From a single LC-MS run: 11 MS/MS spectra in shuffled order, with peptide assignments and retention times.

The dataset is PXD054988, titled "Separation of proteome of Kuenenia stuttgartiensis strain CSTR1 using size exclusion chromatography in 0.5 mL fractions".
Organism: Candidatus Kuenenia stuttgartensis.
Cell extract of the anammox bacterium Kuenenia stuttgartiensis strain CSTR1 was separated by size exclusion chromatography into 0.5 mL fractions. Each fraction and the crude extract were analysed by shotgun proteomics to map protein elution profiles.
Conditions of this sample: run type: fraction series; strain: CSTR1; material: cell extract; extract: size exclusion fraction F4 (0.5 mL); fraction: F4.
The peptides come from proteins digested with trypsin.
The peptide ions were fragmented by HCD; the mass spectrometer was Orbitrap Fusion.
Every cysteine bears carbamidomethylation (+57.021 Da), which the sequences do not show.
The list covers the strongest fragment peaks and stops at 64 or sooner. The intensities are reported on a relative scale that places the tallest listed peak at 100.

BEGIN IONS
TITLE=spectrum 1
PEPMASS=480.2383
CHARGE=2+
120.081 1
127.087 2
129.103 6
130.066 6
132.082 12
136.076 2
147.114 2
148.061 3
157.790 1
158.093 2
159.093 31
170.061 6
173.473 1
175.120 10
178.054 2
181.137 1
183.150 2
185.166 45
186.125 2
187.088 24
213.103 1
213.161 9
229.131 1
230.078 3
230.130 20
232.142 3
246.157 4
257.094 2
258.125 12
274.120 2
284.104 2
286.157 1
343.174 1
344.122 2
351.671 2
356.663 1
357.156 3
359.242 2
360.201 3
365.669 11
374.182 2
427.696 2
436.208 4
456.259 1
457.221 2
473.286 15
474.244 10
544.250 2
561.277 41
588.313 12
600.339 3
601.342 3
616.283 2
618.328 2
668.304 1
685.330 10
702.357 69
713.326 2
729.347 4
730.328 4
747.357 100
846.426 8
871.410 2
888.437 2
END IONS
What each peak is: 158.093 y1-NH3 | 159.093 imm. W | 175.120 y1 | 229.131 y2-NH3 | 230.130 a2 | 246.157 y2 | 258.125 b2 | 344.122 internal NDN | 359.242 y3 | 436.208 y7-NH3^2 | 456.259 y4-NH3 | 473.286 y4 | 588.313 y5 | 685.330 y6-NH3 | 702.357 y6 | 871.410 y7-NH3 | 888.437 y7
Rank 1: AWNDNIAR (very strong)
Elution time: 18.1 minutes

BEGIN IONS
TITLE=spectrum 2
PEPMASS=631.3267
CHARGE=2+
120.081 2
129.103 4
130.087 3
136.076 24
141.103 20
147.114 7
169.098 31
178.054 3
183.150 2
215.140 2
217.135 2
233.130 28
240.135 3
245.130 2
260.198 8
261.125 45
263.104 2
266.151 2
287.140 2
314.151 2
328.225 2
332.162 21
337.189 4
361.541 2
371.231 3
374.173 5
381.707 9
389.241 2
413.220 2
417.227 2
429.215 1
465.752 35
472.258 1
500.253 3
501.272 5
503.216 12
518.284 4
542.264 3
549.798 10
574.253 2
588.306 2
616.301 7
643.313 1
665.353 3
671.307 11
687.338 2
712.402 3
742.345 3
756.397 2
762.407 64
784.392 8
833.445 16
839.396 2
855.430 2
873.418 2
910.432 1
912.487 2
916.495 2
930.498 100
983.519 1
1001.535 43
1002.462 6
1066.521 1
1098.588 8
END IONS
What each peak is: 120.081 imm. F | 129.103 y1-H2O | 130.087 y1-NH3 | 136.076 imm. Y | 141.103 internal PA-CO | 147.114 y1 | 169.098 internal PA | 217.135 internal PF-CO | 233.130 a2 | 240.135 internal APA | 245.130 internal PF | 260.198 y2 | 261.125 b2 | 266.151 internal PAP | 314.151 b3-H2O | 332.162 b3 | 337.189 internal PAPA | 371.231 y3-H2O | 374.173 internal PFE | 381.707 y6^2 | 389.241 y3 | 413.220 internal PAPF | 417.227 y7^2 | 429.215 b4 | 465.752 y8^2 | 472.258 a5 | 500.253 b5 | 501.272 y9^2 | 503.216 internal PFEE | 518.284 y4 | 542.264 internal PAPFE | 549.798 y10^2 | 616.301 internal PFEEI | 665.353 y5 | 671.307 internal PAPFEE | 762.407 y6 | 833.445 y7 | 873.418 b8 | 912.487 y8-H2O | 930.498 y8 | 983.519 y9-H2O | 1001.535 y9 | 1002.462 b9 | 1098.588 y10
Rank 1: YPAPAPFEEIK (very strong)
Elution time: 24.4 minutes

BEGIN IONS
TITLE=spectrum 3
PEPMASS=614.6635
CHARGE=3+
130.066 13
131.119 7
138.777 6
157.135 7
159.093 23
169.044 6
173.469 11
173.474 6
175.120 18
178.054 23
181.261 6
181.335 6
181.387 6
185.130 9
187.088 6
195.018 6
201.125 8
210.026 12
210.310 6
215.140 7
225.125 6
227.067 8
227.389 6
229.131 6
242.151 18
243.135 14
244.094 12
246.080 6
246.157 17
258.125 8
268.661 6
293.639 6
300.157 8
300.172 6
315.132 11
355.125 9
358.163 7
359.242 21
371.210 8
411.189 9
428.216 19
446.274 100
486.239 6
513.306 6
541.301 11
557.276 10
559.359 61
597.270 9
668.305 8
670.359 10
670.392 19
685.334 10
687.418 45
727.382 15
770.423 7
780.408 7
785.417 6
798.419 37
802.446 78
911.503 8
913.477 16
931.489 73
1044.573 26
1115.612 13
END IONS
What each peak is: 157.135 internal AL-CO | 159.093 imm. W | 175.120 y1 | 185.130 internal AL | 201.125 internal LS | 215.140 internal EI-CO | 225.125 b2-NH3 | 229.131 y2-NH3 | 242.151 b2 | 243.135 internal EI | 244.094 internal DQ | 246.157 y2 | 258.125 internal WA | 300.157 internal GEI | 300.172 internal IW | 315.132 internal QGE | 358.163 internal LED | 359.242 y3 | 371.210 internal IWA | 411.189 b4-NH3 | 428.216 b4 | 446.274 y4 | 486.239 internal GEIW | 513.306 a5 | 541.301 b5 | 559.359 y5 | 670.392 y6-NH3 | 687.418 y6 | 727.382 b6 | 770.423 a7 | 780.408 b7-H2O | 785.417 y7-NH3 | 798.419 b7 | 802.446 y7 | 911.503 b8 | 913.477 y8-H2O | 931.489 y8 | 1044.573 y9 | 1115.612 y10
Rank 1: LQGEIWALEDQLSLAR (very strong)
Elution time: 33.0 minutes

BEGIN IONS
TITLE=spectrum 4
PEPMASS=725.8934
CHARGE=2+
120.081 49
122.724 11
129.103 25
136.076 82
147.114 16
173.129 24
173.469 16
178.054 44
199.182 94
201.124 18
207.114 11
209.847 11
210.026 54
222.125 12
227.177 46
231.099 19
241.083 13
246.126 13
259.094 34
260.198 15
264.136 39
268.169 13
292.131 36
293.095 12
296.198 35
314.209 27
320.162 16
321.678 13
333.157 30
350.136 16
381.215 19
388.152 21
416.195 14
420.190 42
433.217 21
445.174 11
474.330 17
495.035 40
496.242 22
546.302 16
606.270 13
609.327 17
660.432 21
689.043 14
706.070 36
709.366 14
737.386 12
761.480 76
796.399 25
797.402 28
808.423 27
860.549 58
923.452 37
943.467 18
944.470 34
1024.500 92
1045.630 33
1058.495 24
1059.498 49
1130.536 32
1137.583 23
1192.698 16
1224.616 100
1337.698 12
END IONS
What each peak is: 129.103 y1-H2O | 136.076 imm. Y | 147.114 y1 | 199.182 a2 | 201.124 y2-NH3 | 227.177 b2 | 296.198 b3-H2O | 314.209 b3 | 350.136 internal DYA | 381.215 y3 | 496.242 y4 | 609.327 y5 | 737.386 y6 | 808.423 y7 | 923.452 y8 | 1024.500 y9 | 1137.583 y10 | 1224.616 y11 | 1337.698 y12
Rank 1: ILSITDAQIDYAK (very strong)
Elution time: 25.7 minutes

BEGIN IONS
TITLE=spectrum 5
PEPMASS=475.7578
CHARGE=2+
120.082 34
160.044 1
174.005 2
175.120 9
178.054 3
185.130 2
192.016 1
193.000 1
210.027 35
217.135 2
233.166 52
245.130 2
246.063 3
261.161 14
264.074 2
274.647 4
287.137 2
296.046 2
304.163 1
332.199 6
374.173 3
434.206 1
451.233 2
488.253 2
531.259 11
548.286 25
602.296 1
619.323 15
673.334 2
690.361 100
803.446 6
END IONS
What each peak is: 120.082 imm. F | 175.120 y1 | 185.130 internal IA | 217.135 internal PF-CO | 233.166 a2 | 245.130 internal PF | 261.161 b2 | 274.647 y4^2 | 287.137 y2-NH3 | 304.163 y2 | 332.199 b3 | 374.173 internal PFE | 434.206 y3-NH3 | 451.233 y3 | 531.259 y4-NH3 | 548.286 y4 | 602.296 y5-NH3 | 619.323 y5 | 673.334 y6-NH3 | 690.361 y6 | 803.446 y7
Rank 1: FIAAPFER (very strong)
Elution time: 23.4 minutes

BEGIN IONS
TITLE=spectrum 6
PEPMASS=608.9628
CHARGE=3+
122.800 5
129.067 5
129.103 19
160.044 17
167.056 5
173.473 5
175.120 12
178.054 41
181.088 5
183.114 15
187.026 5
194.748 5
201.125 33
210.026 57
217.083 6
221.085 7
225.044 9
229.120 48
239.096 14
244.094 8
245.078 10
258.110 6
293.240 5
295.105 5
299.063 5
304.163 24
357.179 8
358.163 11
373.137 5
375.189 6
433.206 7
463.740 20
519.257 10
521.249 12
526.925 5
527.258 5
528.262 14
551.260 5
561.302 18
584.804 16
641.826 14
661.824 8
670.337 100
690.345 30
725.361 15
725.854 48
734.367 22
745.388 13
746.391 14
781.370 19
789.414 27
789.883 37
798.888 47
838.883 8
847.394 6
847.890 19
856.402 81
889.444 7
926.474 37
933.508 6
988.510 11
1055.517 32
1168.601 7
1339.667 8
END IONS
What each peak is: 175.120 y1 | 201.125 a2 | 217.083 internal DE-CO | 229.120 b2 | 245.078 internal DE | 258.110 internal EQ | 304.163 y2 | 357.179 internal NIE | 358.163 b3 | 373.137 internal DEQ | 433.206 y3 | 463.740 y7^2 | 519.257 y8-H2O^2 | 528.262 y8^2 | 561.302 y4 | 584.804 y9^2 | 641.826 y10^2 | 661.824 y11-NH3^2 | 670.337 y11^2 | 690.345 y5 | 725.361 y12-H2O^2 | 725.854 y12-NH3^2 | 734.367 y12^2 | 789.414 y6 | 789.883 y13-H2O^2 | 798.888 y13^2 | 847.394 y14-H2O^2 | 847.890 y14-NH3^2 | 856.402 y14^2 | 926.474 y7 | 1055.517 y8 | 1168.601 y9 | 1339.667 y11
Rank 1: LDEQGNIEHVEKEER (very strong)
Elution time: 17.4 minutes

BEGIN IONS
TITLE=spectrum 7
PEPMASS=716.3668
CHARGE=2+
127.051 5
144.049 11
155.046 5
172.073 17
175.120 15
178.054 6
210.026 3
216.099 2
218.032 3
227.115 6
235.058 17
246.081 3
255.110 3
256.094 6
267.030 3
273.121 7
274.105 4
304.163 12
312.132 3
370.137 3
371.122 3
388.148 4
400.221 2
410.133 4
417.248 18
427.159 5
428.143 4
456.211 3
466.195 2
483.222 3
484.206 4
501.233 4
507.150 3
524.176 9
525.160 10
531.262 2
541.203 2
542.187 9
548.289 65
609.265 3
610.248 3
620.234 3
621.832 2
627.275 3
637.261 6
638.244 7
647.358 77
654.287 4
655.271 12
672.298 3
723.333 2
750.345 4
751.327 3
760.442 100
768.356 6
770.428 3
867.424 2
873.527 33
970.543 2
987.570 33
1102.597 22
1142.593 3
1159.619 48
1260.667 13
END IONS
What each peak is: 155.046 b2-NH3 | 172.073 b2 | 175.120 y1 | 216.099 internal NT | 255.110 b3-H2O | 256.094 b3-NH3 | 273.121 b3 | 274.105 internal TGD | 304.163 y2 | 312.132 b4-H2O | 388.148 internal NTGD | 400.221 y3-NH3 | 417.248 y3 | 427.159 b5-H2O | 428.143 b5-NH3 | 531.262 y4-NH3 | 541.203 b6-H2O | 542.187 b6-NH3 | 548.289 y4 | 621.832 y11-H2O^2 | 647.358 y5 | 654.287 b7-H2O | 655.271 b7-NH3 | 672.298 b7 | 760.442 y6 | 768.356 b8-NH3 | 867.424 b9-NH3 | 873.527 y7 | 970.543 y8-NH3 | 987.570 y8 | 1102.597 y9 | 1142.593 y10-NH3 | 1159.619 y10 | 1260.667 y11
Rank 1: GNTGDNLLVMLER (very strong)
Elution time: 30.0 minutes

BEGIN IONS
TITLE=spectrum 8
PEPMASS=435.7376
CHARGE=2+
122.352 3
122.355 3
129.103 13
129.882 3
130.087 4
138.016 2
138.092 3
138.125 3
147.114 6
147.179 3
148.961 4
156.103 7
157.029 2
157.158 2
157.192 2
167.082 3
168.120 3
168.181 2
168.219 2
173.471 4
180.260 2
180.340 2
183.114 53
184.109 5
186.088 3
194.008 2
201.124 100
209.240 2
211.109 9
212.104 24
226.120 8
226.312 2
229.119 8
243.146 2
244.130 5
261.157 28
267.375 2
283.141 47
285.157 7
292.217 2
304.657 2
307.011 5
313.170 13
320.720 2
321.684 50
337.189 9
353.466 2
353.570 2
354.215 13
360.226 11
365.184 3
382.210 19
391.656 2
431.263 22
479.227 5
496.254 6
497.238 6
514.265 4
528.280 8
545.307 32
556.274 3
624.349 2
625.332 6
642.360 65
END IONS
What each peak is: 129.103 y1-H2O | 130.087 y1-NH3 | 147.114 y1 | 184.109 internal PN-CO | 186.088 internal NA | 201.124 a2 | 211.109 b2-H2O | 212.104 internal PN | 229.119 b2 | 243.146 y2-H2O | 244.130 y2-NH3 | 261.157 y2 | 283.141 internal PNA | 285.157 internal NAV | 313.170 y6-NH3^2 | 321.684 y6^2 | 360.226 y3 | 382.210 internal VPNA | 431.263 y4 | 496.254 internal PNAVN | 528.280 y5-NH3 | 545.307 y5 | 625.332 y6-NH3 | 642.360 y6
Rank 1: EVPNAVNK (very strong)
Elution time: 12.5 minutes

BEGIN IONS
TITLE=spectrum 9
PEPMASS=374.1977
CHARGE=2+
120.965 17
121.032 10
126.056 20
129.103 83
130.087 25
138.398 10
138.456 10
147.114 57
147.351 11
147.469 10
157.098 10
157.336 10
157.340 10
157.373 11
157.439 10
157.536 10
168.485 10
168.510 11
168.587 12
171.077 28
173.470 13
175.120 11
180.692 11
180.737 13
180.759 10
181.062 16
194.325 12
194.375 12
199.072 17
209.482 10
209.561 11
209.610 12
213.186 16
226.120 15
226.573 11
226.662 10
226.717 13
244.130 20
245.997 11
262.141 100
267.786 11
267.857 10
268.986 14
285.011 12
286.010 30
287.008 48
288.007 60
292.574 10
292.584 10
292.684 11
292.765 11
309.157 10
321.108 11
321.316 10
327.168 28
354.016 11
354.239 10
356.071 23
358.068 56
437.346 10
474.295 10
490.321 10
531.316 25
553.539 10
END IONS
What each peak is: 129.103 y1-H2O | 130.087 y1-NH3 | 147.114 y1 | 199.072 b2-H2O | 244.130 y2-H2O | 262.141 y2 | 474.295 y4 | 531.316 y5
Rank 1: ESGVIDK (strong)
Elution time: 11.9 minutes

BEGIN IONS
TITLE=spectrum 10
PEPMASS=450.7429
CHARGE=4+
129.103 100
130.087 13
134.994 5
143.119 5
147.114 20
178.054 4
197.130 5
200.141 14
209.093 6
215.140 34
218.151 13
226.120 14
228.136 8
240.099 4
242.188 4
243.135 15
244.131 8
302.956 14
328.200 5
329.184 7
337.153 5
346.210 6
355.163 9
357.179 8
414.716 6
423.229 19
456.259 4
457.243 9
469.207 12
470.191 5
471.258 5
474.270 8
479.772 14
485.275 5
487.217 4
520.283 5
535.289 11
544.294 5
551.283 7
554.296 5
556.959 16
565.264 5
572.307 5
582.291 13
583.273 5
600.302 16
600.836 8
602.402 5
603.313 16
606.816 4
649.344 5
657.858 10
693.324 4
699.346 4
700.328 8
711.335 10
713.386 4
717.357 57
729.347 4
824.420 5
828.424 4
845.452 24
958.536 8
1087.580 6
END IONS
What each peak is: 129.103 y1-H2O | 130.087 y1-NH3 | 147.114 y1 | 200.141 y2-H2O | 215.140 a2 | 218.151 y2 | 228.136 internal NI | 242.188 internal IK | 243.135 b2 | 244.131 internal DK | 328.200 y3-H2O | 329.184 y3-NH3 | 346.210 y3 | 357.179 internal NIE | 414.716 y7-NH3^2 | 423.229 y7^2 | 456.259 y4-H2O | 457.243 y4-NH3 | 471.258 y8-NH3^2 | 474.270 y4 | 479.772 y8^2 | 485.275 internal KNIE | 487.217 internal EDKN | 535.289 y9-H2O^2 | 544.294 y9^2 | 572.307 a5 | 582.291 b5-H2O | 583.273 b5-NH3 | 600.302 b5 | 600.836 y10^2 | 603.313 y5 | 649.344 y11-NH3^2 | 657.858 y11^2 | 699.346 y6-H2O | 700.328 y6-NH3 | 713.386 b6 | 717.357 y6 | 824.420 b7-H2O | 828.424 y7-NH3 | 845.452 y7 | 958.536 y8 | 1087.580 y9
Rank 1: LEDKNIEIKNEQQAK (very strong)
Elution time: 15.7 minutes

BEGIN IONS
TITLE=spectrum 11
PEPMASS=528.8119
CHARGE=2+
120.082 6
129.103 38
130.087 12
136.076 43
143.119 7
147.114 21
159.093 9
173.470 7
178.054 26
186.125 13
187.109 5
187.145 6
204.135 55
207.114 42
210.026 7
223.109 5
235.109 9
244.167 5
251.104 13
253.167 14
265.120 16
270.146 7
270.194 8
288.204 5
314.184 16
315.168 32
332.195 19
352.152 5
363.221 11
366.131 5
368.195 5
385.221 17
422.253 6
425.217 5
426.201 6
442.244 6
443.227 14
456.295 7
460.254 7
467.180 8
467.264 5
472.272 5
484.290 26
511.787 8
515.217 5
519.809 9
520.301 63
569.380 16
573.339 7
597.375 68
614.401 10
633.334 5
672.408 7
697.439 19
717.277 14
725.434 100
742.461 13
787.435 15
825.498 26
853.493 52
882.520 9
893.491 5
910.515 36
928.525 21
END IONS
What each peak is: 129.103 y1-H2O | 130.087 y1-NH3 | 147.114 y1 | 186.125 y2-H2O | 187.109 y2-NH3 | 204.135 y2 | 253.167 b2-NH3 | 270.194 b2 | 314.184 y3-H2O | 315.168 y3-NH3 | 332.195 y3 | 363.221 b6^2 | 368.195 b3-NH3 | 385.221 b3 | 442.244 y4-H2O | 443.227 y4-NH3 | 456.295 a4 | 460.254 y4 | 467.264 b4-NH3 | 472.272 y8^2 | 484.290 b4 | 519.809 precursor-H2O^2 | 520.301 precursor-NH3^2 | 569.380 a5 | 573.339 y5 | 597.375 b5 | 672.408 y6 | 697.439 a6 | 725.434 b6 | 787.435 y7 | 825.498 a7 | 853.493 b7 | 882.520 a8 | 893.491 b8-NH3 | 910.515 b8
Rank 1: IRDVLQQGK (very strong)
Elution time: 16.7 minutes